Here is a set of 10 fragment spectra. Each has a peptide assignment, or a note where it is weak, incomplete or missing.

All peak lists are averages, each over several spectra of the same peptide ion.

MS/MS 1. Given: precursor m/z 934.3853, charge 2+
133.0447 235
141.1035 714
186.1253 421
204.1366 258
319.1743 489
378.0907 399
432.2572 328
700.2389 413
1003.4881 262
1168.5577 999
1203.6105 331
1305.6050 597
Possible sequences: {"C[Carbamidomethyl]GC[Carbamidomethyl]GQHGC[Carbamidomethyl]IENYLSGR": "90%"}
Mods: carbamidomethylation on C1, carbamidomethylation on C3 and carbamidomethylation on C8 | Organism: Escherichia coli
Fragment assignments: y3 = 319.1743 | y4 = 432.2572 | y10 = 1168.5577 | y11 = 1305.6050 | b3 = 378.0907 | b6 = 700.2389 | a1 = 133.0447

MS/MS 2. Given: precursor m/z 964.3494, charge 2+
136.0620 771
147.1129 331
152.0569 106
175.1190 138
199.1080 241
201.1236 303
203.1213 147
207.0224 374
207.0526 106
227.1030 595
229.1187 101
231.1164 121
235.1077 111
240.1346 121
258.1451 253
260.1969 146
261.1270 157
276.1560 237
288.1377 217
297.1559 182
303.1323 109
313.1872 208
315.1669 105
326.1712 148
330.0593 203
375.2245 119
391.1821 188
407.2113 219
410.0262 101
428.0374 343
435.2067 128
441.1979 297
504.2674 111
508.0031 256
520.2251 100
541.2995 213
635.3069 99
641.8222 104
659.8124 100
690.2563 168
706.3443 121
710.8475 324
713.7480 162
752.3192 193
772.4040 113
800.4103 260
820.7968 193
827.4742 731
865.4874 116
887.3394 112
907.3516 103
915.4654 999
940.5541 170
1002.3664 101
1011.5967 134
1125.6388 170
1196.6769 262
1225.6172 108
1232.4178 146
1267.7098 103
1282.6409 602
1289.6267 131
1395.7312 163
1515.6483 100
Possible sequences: {"DIGS[Phospho]ES[Phospho]TEDQAMEDIK": "30%", "DIGSES[Phospho]T[Phospho]EDQAMEDIK": "30%", "DIGS[Phospho]EST[Phospho]EDQAMEDIK": "30%"}
Fragment assignments (top candidate): y1 = 147.1129 | y2 = 260.1969 | y3 = 375.2245 | y4 = 504.2674 | y5 = 635.3069 | y6 = 706.3443 | b2 = 229.1187 | a2 = 201.1236 | a3 = 258.1451

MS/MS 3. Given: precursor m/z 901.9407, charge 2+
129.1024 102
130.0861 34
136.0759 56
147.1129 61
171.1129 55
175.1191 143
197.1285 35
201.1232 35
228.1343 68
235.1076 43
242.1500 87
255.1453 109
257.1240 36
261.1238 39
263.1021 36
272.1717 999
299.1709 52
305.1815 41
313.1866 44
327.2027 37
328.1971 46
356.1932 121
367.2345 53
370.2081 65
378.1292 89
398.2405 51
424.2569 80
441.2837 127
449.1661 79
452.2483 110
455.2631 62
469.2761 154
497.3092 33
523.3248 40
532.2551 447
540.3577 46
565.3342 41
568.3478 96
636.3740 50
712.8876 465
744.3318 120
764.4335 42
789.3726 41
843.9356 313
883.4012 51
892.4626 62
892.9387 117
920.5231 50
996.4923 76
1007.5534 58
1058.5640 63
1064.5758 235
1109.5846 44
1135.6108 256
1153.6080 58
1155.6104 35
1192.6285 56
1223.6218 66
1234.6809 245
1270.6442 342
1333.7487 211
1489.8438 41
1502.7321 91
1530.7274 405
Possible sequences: {"DFDALN[Deamidated]ILRPDMEPR": "99%"}
Mods: deamidation on N6 | Organism: Escherichia coli
Fragment assignments: y1 = 175.1191 | y2 = 272.1717 | y4 = 532.2551 | y6 = 744.3318 | b2 = 263.1021 | b3 = 378.1292 | b4 = 449.1661 | y2-NH3 = 255.1453 | y7-NH3 = 883.4012 | y8-NH3 = 996.4923 | y9-NH3 = 1109.5846 | y10-H2O = 1223.6218 | a2 = 235.1076 | prec-H2O 2+ = 892.9387

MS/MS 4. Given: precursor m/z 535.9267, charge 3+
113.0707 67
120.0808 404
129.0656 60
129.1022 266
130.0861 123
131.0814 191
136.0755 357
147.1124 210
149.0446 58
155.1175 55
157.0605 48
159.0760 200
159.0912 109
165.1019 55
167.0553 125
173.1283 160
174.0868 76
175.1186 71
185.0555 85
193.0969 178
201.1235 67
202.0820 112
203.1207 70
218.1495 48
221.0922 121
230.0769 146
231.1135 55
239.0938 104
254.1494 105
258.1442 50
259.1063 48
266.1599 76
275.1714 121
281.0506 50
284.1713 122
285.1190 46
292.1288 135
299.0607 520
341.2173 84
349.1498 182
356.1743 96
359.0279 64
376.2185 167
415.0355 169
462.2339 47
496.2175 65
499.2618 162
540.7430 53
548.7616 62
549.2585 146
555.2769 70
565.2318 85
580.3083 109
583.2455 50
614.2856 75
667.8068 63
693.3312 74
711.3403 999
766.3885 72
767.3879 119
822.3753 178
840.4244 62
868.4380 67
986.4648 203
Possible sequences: {"ASLGYQFQPDSQHK": "99%"}
Mods: none | Organism: Escherichia coli
Fragment assignments: y1 = 147.1124 | y2 = 284.1713 | y4 = 499.2618 | y5 = 614.2856 | y6 = 711.3403 | y6 2+ = 356.1743 | y8 = 986.4648 | y11 2+ = 667.8068 | b2 = 159.0760 | y1-H2O = 129.1022 | y1-NH3 = 130.0861 | y2-H2O = 266.1599 | y6-H2O = 693.3312 | y7-NH3 = 822.3753 | y9-H2O 2+ = 548.7616 | y9-NH3 2+ = 549.2585 | b3-H2O = 254.1494 | a2 = 131.0814 | internal-SL-CO = 173.1283 | internal-GY-CO = 193.0969 | internal-SL = 201.1235 | internal-GY = 221.0922 | internal-SLG = 258.1442 | internal-YQ = 292.1288 | internal-GYQ = 349.1498 | internal-LGYQ = 462.2339 | internal-GYQF = 496.2175 | internal-PDSQH = 565.2318 | immonium F = 120.0808 | immonium Y = 136.0755

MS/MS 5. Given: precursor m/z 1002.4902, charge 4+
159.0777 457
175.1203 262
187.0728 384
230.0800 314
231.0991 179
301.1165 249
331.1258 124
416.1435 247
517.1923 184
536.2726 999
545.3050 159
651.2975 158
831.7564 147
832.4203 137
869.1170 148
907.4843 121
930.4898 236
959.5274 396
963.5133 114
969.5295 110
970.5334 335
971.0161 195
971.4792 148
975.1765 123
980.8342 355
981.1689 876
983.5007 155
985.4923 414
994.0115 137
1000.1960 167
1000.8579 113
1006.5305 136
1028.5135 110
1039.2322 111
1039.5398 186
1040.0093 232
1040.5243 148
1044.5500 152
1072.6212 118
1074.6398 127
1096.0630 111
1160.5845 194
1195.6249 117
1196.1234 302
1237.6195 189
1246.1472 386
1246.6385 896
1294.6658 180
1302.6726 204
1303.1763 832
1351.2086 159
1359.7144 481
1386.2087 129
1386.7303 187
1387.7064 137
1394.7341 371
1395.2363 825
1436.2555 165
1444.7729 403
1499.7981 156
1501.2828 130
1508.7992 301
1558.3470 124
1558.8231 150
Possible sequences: {"DAN[Deamidated]DTGSTEVQVALLTAQIN[Deamidated]HLQGHFAEHKKDHHSR": "75%", "DANDTGSTEVQ[Deamidated]VALLTAQIN[Deamidated]HLQGHFAEHKKDHHSR": "10%"}
Organism: Escherichia coli
Fragment assignments (top candidate): y1 = 175.1203 | y4 = 536.2726 | y5 = 651.2975 | y7 = 907.4843 | y8 = 1044.5500 | y17 2+ = 1040.0093 | y19 2+ = 1160.5845 | y20 2+ = 1196.1234 | y21 2+ = 1246.6385 | y22 2+ = 1303.1763 | y22 3+ = 869.1170 | y23 2+ = 1359.7144 | y24 2+ = 1395.2363 | y24 3+ = 930.4898 | y25 2+ = 1444.7729 | y25 3+ = 963.5133 | y26 2+ = 1508.7992 | y27 2+ = 1558.3470 | y27 3+ = 1039.2322 | b2 = 187.0728 | y21-H2O 2+ = 1237.6195 | y22-NH3 2+ = 1294.6658 | y23-NH3 2+ = 1351.2086 | y24-H2O 2+ = 1386.2087 | y24-NH3 2+ = 1386.7303 | y25-NH3 2+ = 1436.2555 | y26-H2O 2+ = 1499.7981 | a2 = 159.0777 | internal-TE = 231.0991 | y17 2+ isotope = 1040.5243 | y27 2+ isotope = 1558.8231

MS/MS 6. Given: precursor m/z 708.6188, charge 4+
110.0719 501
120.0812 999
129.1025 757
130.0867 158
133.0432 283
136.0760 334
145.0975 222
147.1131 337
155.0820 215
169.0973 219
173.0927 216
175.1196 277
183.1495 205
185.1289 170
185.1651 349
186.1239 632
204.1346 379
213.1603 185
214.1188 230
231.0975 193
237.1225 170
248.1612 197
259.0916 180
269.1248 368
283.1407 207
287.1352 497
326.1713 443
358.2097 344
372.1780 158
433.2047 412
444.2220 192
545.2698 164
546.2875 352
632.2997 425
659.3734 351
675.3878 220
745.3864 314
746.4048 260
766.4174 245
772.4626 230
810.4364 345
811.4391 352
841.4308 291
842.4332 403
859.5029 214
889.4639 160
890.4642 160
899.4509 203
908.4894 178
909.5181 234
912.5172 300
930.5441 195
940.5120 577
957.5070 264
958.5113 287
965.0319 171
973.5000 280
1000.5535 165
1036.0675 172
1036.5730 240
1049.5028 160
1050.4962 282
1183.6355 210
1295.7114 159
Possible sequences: {"ATNVGSTEAALN[Deamidated]GLHVDGTLHLLLGGDGK": "85%", "ATN[Deamidated]VGSTEAALNGLHVDGTLHLLLGGDGK": "5%"}
Mods: deamidation on N12 | Organism: Escherichia coli
Fragment assignments (top candidate): y1 = 147.1131 | y2 = 204.1346 | y5 = 433.2047 | y6 = 546.2875 | y7 = 659.3734 | y8 = 772.4626 | y9 = 909.5181 | y15 2+ = 766.4174 | b2 = 173.0927 | b3 = 287.1352 | y1-H2O = 129.1025 | y1-NH3 = 130.0867 | y2-H2O = 186.1239 | b2-H2O = 155.0820 | b3-H2O = 269.1248 | a2 = 145.0975 | immonium H = 110.0719

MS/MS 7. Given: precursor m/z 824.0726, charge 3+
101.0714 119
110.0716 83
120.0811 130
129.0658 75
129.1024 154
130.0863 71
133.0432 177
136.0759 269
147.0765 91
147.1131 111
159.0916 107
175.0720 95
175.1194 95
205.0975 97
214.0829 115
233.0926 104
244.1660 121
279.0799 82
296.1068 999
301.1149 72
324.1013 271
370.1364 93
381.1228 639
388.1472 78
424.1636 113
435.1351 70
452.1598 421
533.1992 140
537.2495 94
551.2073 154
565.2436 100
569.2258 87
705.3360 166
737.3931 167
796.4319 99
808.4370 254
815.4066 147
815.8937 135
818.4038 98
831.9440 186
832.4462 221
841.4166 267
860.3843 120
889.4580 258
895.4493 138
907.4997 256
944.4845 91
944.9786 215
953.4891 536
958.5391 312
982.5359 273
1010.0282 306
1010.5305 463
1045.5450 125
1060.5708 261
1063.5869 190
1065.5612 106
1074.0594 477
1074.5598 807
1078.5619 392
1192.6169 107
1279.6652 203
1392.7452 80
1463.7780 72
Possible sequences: {"C[Carbamidomethyl]YGAIQDAQALSEGVVASSRYPK": "99%"}
Mods: carbamidomethylation on C1
Fragment assignments: y1 = 147.1131 | y2 = 244.1660 | y6 = 737.3931 | y7 = 808.4370 | y8 = 907.4997 | y10 = 1063.5869 | y12 = 1279.6652 | y13 = 1392.7452 | y14 = 1463.7780 | y15 2+ = 796.4319 | y16 2+ = 831.9440 | y17 2+ = 889.4580 | y18 2+ = 953.4891 | y19 2+ = 1010.0282 | y20 2+ = 1045.5450 | y21 2+ = 1074.0594 | b2 = 324.1013 | b3 = 381.1228 | b4 = 452.1598 | b5 = 565.2436 | y1-H2O = 129.1024 | y1-NH3 = 130.0863 | y18-H2O 2+ = 944.4845 | y18-NH3 2+ = 944.9786 | a1 = 133.0432 | a2 = 296.1068 | a4 = 424.1636 | a5 = 537.2495 | prec-NH3 3+ = 818.4038 | internal-GA = 129.0658 | internal-SS-CO = 147.0765 | internal-SS = 175.0720 | immonium Q = 101.0714 | immonium Y = 136.0759 | y16 2+ isotope = 832.4462 | y19 2+ isotope = 1010.5305 | y21 2+ isotope = 1074.5598

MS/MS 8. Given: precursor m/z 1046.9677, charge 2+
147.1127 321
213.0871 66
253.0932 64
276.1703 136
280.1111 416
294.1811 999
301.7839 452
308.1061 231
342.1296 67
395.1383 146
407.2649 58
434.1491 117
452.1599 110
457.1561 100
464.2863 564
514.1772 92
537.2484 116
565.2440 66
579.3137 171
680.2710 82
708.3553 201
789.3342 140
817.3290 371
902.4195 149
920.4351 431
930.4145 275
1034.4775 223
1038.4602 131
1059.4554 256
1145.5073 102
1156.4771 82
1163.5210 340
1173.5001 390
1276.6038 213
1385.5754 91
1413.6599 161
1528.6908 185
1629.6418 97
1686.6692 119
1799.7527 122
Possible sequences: {"C[Carbamidomethyl]FSGIDHIENPDEDGIFK": "99%"}
Mods: carbamidomethylation on C1 | Organism: Escherichia coli
Fragment assignments: y1 = 147.1127 | y2 = 294.1811 | y3 = 407.2649 | y4 = 464.2863 | y5 = 579.3137 | y6 = 708.3553 | y8 = 920.4351 | y9 = 1034.4775 | y10 = 1163.5210 | y11 = 1276.6038 | y12 = 1413.6599 | y13 = 1528.6908 | b2 = 308.1061 | b3 = 395.1383 | b4 = 452.1599 | b5 = 565.2440 | b6 = 680.2710 | b7 = 817.3290 | b8 = 930.4145 | b9 = 1059.4554 | b10 = 1173.5001 | b12 = 1385.5754 | b14 = 1629.6418 | b15 = 1686.6692 | b16 = 1799.7527 | y2-H2O = 276.1703 | y8-H2O = 902.4195 | y10-H2O = 1145.5073 | b4-H2O = 434.1491 | b10-NH3 = 1156.4771 | a2 = 280.1111 | a5 = 537.2484 | a7 = 789.3342 | prec-NH3 2+ = 1038.4602 | internal-PD = 213.0871 | internal-DH = 253.0932 | internal-PDE = 342.1296 | internal-PDED = 457.1561 | internal-PDEDG = 514.1772

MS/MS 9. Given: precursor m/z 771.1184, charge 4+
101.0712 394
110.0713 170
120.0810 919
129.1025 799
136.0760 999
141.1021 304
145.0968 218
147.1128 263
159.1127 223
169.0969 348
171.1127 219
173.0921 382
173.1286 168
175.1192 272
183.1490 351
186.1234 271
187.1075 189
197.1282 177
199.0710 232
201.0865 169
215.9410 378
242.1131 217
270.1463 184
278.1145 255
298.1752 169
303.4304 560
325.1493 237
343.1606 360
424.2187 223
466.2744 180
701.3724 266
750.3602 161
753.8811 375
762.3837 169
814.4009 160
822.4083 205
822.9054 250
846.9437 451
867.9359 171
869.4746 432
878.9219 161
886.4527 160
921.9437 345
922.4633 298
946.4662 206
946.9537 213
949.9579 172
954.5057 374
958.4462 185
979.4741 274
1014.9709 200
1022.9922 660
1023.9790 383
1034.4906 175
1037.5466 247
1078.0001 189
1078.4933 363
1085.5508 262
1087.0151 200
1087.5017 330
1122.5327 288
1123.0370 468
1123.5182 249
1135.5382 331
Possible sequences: {"ATSTVTGGYAQSDAQGQMNKMGGFNLKYR": "90%"}
Mods: none | Organism: Escherichia coli
Fragment assignments: y1 = 175.1192 | y3 = 466.2744 | y8 = 954.5057 | y9 = 1085.5508 | y14 2+ = 822.4083 | y15 2+ = 886.4527 | y16 2+ = 921.9437 | y17 2+ = 979.4741 | y18 2+ = 1022.9922 | y19 2+ = 1087.0151 | y20 2+ = 1122.5327 | b2 = 173.0921 | y19-H2O 2+ = 1078.0001 | y19-NH3 2+ = 1078.4933 | b3-H2O = 242.1131 | b4-H2O = 343.1606 | a2 = 145.0968 | internal-GGY = 278.1145 | immonium Q = 101.0712 | immonium F = 120.0810 | immonium Y = 136.0760 | y14 2+ isotope = 822.9054 | y19 2+ isotope = 1087.5017 | y20 2+ isotope = 1123.0370

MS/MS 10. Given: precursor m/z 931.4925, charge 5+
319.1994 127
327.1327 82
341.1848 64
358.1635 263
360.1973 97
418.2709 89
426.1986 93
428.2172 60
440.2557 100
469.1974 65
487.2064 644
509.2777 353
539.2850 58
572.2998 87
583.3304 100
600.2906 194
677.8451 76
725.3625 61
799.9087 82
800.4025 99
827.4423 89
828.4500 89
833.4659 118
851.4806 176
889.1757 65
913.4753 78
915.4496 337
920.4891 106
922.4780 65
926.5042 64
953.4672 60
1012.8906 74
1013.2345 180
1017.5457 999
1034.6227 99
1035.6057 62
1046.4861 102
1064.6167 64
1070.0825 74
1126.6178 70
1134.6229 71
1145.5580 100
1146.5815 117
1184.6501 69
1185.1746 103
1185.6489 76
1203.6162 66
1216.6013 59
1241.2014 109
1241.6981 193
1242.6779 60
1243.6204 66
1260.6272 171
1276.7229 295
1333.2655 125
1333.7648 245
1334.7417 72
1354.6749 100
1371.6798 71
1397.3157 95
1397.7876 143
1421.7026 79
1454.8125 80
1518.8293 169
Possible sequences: {"DLEEIPDN[Deamidated]VIADLDIHPVKRIEEVLTLALQNEPSGMQVVTAK": "85%"}
Mods: deamidation on N8 | Organism: Escherichia coli
Fragment assignments: y3 = 319.1994 | y4 = 418.2709 | y8 = 833.4659 | y9 = 920.4891 | y10 = 1017.5457 | y10 2+ = 509.2777 | y11 = 1146.5815 | y12 = 1260.6272 | y22 2+ = 1185.6489 | b3 = 358.1635 | b4 = 487.2064 | b5 = 600.2906 | y12-NH3 = 1243.6204 | y13-NH3 = 1371.6798 | b4-H2O = 469.1974 | b13-NH3 = 1421.7026 | a5 = 572.2998

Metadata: Biological source: Escherichia coli. Fragmentation was done with HCD.